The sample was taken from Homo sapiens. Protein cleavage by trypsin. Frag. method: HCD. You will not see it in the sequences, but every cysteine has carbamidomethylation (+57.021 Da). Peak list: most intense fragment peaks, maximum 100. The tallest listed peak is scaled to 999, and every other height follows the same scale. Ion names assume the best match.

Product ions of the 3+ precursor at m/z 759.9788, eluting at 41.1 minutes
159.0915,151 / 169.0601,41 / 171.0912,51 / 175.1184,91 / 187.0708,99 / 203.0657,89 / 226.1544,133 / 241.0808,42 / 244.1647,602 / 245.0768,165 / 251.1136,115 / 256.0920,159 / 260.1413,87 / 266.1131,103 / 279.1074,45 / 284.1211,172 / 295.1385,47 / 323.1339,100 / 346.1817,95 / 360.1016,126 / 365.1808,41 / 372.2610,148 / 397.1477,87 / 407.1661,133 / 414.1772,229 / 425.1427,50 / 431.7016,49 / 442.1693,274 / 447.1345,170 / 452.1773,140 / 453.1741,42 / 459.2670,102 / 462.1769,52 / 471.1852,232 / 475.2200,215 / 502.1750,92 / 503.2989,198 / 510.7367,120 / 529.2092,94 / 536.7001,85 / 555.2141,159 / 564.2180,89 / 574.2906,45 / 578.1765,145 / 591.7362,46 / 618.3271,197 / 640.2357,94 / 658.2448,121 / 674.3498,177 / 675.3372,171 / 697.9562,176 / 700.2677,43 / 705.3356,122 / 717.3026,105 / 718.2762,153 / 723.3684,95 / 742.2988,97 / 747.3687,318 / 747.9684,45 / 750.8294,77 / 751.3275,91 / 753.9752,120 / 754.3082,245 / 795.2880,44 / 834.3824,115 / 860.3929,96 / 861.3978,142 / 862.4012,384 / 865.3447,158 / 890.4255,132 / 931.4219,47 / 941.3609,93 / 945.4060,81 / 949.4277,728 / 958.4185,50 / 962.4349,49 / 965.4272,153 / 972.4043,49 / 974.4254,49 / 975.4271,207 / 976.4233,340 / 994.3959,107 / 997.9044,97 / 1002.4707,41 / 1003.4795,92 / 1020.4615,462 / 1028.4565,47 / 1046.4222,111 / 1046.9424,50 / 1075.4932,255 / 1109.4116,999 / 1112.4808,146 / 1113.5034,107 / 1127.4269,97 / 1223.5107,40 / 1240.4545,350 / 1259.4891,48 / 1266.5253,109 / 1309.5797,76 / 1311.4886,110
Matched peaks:
244.1647	y2
372.2610	y3
503.2989	y4
618.3271	y5
747.3687	y6
862.4012	y7
431.7016	y7++
949.4277	y8
475.2200	y8++
1020.4615	y9
510.7367	y9++
1266.5253	y11
997.9044	y17++
1046.4222	y18++
697.9562	y18+++
187.0708	b2
284.1211	b3
1127.4269	b10
564.2180	b10++
226.1544	y2-H2O
365.1808	y6-H2O++
931.4219	y8-H2O
169.0601	b2-H2O
266.1131	b3-H2O
323.1339	b4-H2O
452.1773	b5-H2O
718.2762	b7-H2O
865.3447	b8-H2O
994.3959	b9-H2O
1109.4116	b10-H2O
555.2141	b10-H2O++
1240.4545	b11-H2O
1311.4886	b12-H2O
753.9752	parent-H2O+++
754.3082	parent-NH3+++
203.0657	internal-SD
245.0768	internal-ED
260.1413	internal-MK
360.1016	internal-DED
414.1772	internal-EHF
447.1345	internal-SDED
453.1741	internal-GEEH
Top hit: EGPGEEHFEDMASDEDMKPK
Confidence in the match: high
Modified residues: none | Molecular formula: C94H140N24O38S2 | Theoretical neutral mass: 2276.9202 Da | Error: -2.5 ppm | Bonds covered: 12 of 19 | Precursor neutral mass: 2276.915 Da